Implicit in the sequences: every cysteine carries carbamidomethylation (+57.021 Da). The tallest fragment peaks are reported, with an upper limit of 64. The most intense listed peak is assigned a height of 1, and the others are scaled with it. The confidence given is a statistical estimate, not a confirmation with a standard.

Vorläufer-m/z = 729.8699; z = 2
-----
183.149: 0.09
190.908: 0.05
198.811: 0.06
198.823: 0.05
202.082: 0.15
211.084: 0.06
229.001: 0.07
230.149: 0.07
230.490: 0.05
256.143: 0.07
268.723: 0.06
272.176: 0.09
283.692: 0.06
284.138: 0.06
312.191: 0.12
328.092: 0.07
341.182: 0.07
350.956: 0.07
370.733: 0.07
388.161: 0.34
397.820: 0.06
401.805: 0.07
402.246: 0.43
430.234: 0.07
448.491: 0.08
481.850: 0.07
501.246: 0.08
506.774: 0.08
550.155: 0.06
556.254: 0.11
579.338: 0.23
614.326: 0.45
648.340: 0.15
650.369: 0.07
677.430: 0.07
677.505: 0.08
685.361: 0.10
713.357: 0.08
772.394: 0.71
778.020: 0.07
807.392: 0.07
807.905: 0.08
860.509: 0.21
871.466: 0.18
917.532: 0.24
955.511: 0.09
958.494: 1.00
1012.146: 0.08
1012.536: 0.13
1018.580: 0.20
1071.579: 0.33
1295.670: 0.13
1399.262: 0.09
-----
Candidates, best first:
#1 SNWLSVSAPN(+0.98)GGIR, probability 99%
Calculated mass: 1457.7263 Da
Error: -0.7 ppm
Explained intensity: 49%
Bonds covered: 8 of 13
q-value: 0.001
Protein's organism: Chaetomium thermophilum
Residues the ladder does not order: S1-N2, P9-N10, G11-R14
Peak identities:
958.49  y10
772.39  y8
614.33  y6
402.25  y4
388.16  b3
1071.58  y11
871.47  y9
202.08  b2
685.36  y7
501.25  b4

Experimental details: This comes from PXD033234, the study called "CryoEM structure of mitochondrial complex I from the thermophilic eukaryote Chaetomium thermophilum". Species: Thermochaetoides thermophila. Conditions of this sample: material: purified mitochondrial complex I. The digest was prepared with trypsin. Mass spectrometer: Orbitrap Fusion Lumos. Fragmentation method: HCD.